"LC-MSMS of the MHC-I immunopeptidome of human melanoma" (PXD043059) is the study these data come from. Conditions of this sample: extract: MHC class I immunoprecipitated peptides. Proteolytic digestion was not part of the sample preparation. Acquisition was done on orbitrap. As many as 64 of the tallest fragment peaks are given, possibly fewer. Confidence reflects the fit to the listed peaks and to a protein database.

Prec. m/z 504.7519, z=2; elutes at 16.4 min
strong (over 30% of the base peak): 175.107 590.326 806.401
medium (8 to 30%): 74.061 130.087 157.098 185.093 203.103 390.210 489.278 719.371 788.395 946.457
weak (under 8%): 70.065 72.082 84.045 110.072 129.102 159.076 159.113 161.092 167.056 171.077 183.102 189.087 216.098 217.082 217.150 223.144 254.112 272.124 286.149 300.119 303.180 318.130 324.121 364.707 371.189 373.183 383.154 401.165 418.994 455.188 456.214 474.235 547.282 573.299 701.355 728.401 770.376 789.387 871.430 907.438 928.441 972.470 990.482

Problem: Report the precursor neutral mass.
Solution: First m/z − 1.00728, then × 2: 1007.489 Da.

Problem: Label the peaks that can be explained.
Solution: y2 at 303.180, y3 at 390.210, y4 at 489.278, y5 at 590.326, y6 at 719.371, y7 at 806.401, b2 at 203.103, y2-NH3 at 286.149, y3-NH3 at 373.183, y5-NH3 at 573.299, y6-H2O at 701.355, y7-H2O at 788.395, b2-H2O at 185.093, b3-H2O at 272.124, b4-H2O at 401.165, a1 at 74.061, a2 at 175.107, internal TS-CO at 161.092, internal TS-H2O at 171.077, internal TS at 189.087, internal SQ at 216.098, internal SE at 217.082, internal TSE-H2O at 300.119, internal TSE at 318.130, imm(V) at 72.082, imm(E-H2O) at 84.045

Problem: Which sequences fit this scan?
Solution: TTSETVSQR [very strong, 99%]